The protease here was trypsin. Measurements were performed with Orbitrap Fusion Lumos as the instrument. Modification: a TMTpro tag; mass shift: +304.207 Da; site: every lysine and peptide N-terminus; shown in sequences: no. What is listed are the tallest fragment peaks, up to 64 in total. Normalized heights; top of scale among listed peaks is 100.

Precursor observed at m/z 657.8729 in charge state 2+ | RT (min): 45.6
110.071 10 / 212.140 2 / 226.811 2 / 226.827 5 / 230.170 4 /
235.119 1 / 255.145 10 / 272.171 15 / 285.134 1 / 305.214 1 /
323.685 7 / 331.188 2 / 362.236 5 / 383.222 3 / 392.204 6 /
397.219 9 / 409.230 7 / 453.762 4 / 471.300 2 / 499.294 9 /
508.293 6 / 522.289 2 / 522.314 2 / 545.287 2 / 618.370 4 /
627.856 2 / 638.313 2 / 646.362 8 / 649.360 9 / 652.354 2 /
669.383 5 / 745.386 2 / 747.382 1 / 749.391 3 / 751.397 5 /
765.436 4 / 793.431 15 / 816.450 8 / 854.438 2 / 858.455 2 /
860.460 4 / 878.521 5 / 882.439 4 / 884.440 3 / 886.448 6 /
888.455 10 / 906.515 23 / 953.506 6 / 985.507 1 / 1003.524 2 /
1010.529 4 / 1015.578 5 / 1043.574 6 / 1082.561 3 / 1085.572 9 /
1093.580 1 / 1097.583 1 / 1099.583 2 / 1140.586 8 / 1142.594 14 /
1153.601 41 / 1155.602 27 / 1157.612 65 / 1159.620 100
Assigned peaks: 110.071 imm. H, 255.145 y2-NH3, 272.171 y2, 305.214 cleaved tag, 362.236 b1, 392.204 y3-NH3, 397.219 b4++, 409.230 y3, 453.762 b5++, 471.300 a2, 499.294 b2, 522.289 b6++, 522.314 y4, 545.287 int. HFFL, 618.370 a3, 646.362 b3, 649.360 prec-NH3++, 652.354 y5-NH3, 669.383 y5, 765.436 a4, 793.431 b4, 816.450 y6, 878.521 a5, 906.515 b5, 953.506 y7, 1015.578 a6, 1043.574 b6
Leading candidate: GHFFLHPR
Match confidence: near certain, 99%
Modifications: only the fixed ones
Intensity explained: 34%
Backbone bonds with an ion: 6 of 7
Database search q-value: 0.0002
Neutral mass: 1313.731 Da
Order not fixed by the main ion series: P7-R8